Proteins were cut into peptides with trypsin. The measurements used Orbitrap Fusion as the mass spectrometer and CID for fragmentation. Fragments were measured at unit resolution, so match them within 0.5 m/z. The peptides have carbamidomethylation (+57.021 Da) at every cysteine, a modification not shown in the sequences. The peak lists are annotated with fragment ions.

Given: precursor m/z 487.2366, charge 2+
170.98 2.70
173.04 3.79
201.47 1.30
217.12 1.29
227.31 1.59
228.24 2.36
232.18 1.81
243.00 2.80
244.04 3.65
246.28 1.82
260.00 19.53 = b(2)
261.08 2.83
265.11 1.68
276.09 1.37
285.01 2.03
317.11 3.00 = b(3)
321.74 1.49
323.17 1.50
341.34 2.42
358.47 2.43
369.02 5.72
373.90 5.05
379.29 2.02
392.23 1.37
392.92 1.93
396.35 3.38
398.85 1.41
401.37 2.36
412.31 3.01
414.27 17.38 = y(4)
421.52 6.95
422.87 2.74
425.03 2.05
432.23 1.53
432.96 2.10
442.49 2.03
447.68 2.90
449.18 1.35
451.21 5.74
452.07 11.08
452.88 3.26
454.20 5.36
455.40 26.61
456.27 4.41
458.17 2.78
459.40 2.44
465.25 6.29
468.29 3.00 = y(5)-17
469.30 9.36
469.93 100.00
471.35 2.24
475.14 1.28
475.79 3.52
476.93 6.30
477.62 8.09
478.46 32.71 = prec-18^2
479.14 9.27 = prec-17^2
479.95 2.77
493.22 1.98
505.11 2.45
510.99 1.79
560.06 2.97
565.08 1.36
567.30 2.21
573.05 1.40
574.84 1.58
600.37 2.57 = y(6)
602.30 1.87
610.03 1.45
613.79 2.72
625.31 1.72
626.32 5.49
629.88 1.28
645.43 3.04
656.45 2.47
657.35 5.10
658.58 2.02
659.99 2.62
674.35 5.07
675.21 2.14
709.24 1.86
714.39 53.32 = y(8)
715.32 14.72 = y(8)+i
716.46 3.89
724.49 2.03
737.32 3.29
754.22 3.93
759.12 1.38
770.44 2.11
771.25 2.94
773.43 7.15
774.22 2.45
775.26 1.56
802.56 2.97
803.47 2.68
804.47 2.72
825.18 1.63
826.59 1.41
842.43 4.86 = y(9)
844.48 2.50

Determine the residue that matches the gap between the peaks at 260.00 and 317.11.
Measured gap 57.11 versus residue mass 57.02: a match to glycine (G).

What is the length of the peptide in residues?
10 residues.

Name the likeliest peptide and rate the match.
MQGGDAPARA - 99%

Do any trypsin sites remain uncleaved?
missed=1; after R9.

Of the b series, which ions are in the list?
b2 and b3.